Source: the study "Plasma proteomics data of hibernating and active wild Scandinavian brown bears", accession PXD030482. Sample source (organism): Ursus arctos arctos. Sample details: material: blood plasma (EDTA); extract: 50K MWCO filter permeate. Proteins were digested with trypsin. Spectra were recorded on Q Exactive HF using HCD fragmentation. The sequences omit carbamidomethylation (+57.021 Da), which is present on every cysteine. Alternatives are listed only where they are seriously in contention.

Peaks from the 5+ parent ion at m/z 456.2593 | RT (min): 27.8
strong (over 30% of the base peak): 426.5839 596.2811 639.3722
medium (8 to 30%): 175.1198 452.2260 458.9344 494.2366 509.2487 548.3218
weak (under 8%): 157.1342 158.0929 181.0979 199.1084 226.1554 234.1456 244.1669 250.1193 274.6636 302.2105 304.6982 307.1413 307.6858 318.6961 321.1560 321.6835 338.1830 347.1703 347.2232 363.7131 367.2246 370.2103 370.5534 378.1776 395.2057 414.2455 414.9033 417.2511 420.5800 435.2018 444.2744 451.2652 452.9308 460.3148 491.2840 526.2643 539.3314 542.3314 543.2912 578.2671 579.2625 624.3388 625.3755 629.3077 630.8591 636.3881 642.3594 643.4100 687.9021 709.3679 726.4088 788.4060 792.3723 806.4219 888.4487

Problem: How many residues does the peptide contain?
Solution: Number of residues: 21.

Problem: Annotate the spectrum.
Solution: 158.09 y1-NH3; 175.12 y1; 181.10 internal PT-H2O; 199.11 internal PT; 321.16 y2-NH3; 321.68 b5 2+; 338.18 y2; 370.21 b6 2+; 370.55 b9 3+; 378.18 y3-NH3; 395.21 y3; 414.25 b3; 426.58 b11 3+; 435.20 y4-NH3; 452.23 y4; 458.93 b12 3+; 491.28 b13 3+; 509.25 y5; 526.26 b4-NH3; 543.29 b4; 578.27 y6-H2O; 596.28 y6; 630.86 b11-NH3 2+; 636.39 internal PTLRPA; 639.37 b11 2+; 642.36 b5; 687.90 b12 2+; 709.37 y7; 788.41 y8-H2O; 806.42 y8

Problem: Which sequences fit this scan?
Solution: KREEVPTLRPAPPPISGGGYR - 0.90

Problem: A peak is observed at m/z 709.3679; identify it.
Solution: m/z 709.3679 is y7: the last 7 residues (ISGGGYR), charge 1+.